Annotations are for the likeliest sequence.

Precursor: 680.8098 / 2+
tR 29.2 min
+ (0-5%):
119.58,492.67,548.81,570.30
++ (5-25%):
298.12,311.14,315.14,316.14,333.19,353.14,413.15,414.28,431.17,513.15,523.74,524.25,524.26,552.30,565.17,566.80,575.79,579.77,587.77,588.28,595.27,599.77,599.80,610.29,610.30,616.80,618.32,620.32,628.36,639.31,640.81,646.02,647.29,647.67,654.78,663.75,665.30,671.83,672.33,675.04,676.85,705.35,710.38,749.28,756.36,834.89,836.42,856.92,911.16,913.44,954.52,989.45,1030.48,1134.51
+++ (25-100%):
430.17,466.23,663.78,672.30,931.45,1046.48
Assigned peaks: 333.19 (y_3) | 618.32 (y_6) | 705.35 (y_7) | 931.45 (y_9) | 466.23 (y_9(2+)) | 1046.48 (y_10) | 523.74 (y_10(2+)) | 587.77 (y_11(2+)) | 315.14 (b_2) | 430.17 (b_3) | 913.44 (y_9-H2O) | 298.12 (b_2-NH3) | 413.15 (b_3-NH3) | 672.30 (p-NH3(2+)) | 524.25 (y_10(2+)+i)
Best match: WQDPESGLDSAR, 99%
Calculated monoisotopic mass: 1359.6055 Da
Mass error: -0.3 ppm
Matched intensity: 55%
Cleavages seen: 6 of 11
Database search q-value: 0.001
Source protein: Aminopeptidase NAALADL1 (NAALADL1, A6QPB7)
Protein's organism: Bos taurus
Precursor neutral mass: 1359.605 Da
Order not shown by the fragments: P4-E5, G7-D9, S10-R12

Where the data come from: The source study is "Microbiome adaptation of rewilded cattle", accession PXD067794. The sample is from Bos taurus. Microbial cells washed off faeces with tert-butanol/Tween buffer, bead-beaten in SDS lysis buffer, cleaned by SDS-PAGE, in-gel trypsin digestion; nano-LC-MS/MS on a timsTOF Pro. The sample: material: feces; setting: rewilded free-ranging herd, forest and coastal foraging; extract: microbial cell protein, in-gel tryptic digest. Digestion enzyme: trypsin. The peptides were measured on timsTOF Pro.